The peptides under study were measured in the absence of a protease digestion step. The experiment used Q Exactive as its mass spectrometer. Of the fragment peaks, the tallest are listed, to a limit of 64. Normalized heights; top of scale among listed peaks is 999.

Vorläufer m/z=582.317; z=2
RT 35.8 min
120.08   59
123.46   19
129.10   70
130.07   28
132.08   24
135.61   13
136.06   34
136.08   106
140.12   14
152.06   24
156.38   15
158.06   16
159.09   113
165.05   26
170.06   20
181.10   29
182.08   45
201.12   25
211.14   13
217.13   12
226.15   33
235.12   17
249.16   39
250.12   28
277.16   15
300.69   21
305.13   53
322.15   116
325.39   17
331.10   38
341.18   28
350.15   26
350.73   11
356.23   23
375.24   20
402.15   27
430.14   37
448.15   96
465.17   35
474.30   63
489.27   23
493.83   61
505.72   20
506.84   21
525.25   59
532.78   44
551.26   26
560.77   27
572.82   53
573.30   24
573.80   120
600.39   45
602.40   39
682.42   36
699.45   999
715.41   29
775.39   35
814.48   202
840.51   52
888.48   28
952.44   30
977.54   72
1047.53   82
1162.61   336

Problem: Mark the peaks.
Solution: 375.24 is y(3), 474.30 is y(4), 602.40 is y(5), 699.45 is y(6), 814.48 is y(7), 977.54 is y(8), 489.27 is y(8)^2+, 350.15 is b(2), 465.17 is b(3), 682.42 is y(6)-NH3, 322.15 is a(2), 573.30 is prec-H2O^2+, 573.80 is prec-NH3^2+, 201.12 is internal-VT, 226.15 is internal-PK, 341.18 is internal-DPK, 136.08 is imm(Y), 159.09 is imm(W)

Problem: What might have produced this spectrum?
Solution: WYDPKVTRV (prob. 99%)

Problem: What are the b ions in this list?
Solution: b2 and b3.